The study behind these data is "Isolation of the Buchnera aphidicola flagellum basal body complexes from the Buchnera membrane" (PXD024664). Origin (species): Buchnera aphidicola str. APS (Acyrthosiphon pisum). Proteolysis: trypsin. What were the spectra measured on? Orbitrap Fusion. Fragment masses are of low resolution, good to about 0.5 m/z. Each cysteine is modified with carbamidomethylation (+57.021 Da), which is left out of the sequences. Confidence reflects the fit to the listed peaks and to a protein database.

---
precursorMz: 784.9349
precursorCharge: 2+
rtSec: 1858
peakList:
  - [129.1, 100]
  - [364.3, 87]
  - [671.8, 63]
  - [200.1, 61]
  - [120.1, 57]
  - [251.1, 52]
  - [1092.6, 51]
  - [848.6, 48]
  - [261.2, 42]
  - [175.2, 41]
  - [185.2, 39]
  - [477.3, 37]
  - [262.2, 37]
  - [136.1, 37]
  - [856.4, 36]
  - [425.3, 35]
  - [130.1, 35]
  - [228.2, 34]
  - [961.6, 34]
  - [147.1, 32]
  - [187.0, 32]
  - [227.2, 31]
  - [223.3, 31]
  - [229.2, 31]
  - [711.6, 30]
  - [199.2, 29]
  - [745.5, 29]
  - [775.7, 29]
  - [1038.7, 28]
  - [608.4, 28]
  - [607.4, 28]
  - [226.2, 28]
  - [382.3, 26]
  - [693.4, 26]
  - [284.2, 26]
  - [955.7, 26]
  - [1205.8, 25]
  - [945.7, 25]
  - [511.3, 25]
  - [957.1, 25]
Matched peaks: 129.1 (y1-H2O), 364.3 (b3), 671.8 (y11++), 1092.6 (y9), 848.6 (y7), 261.2 (y2), 477.3 (b4), 136.1 (imm Y), 961.6 (y8), 147.1 (y1), 227.2 (b2), 711.6 (y6), 199.2 (a2), 775.7 (prec-H2O++), 608.4 (b5), 607.4 (y5-NH3), 693.4 (y6-H2O or a6), 1205.8 (y10), 945.7 (b8), 511.3 (y4)
Plausible peptides: {"LLHLMIHSLYSNK": "99%"}
Modified residues: none
Chemical formula: C72H117N19O18S
Calculated monoisotopic mass: 1567.8545 Da
Precursor error: +0.5 ppm
Intensity explained: 53%
Bonds covered: 10 of 12
Neutral mass: 1567.855 Da